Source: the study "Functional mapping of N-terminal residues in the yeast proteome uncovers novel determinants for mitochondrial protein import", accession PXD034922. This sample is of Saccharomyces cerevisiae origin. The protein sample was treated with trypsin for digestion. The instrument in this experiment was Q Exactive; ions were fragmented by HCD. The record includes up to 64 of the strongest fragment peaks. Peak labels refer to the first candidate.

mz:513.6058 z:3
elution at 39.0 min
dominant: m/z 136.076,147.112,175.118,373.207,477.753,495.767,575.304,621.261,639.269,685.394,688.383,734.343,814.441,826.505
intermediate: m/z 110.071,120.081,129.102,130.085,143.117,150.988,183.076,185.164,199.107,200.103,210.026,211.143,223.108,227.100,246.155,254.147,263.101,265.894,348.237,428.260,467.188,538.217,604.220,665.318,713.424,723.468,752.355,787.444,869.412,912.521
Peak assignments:
147.112	y1 +K
373.207	y3 +PE
575.304	y5 +TT
688.383	y6 +I
787.444	y7 +V
467.188	b4
538.217	b5 +A
639.269	b6 +T
752.355	b7 +I
129.102	y1-H2O
130.085	y1-NH3
621.261	b6-H2O
734.343	b7-H2O
199.107	internal TP
227.100	internal PE
110.071	Imm-H
Candidates:
1) DVHDATIVITTPEK | high
Molecular formula: C67H111N17O24
Monoisotopic mass: 1537.7988 Da
Error: -2.1 ppm
Matched intensity: 47%
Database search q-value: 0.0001
Protein's organism: Saccharomyces cerevisiae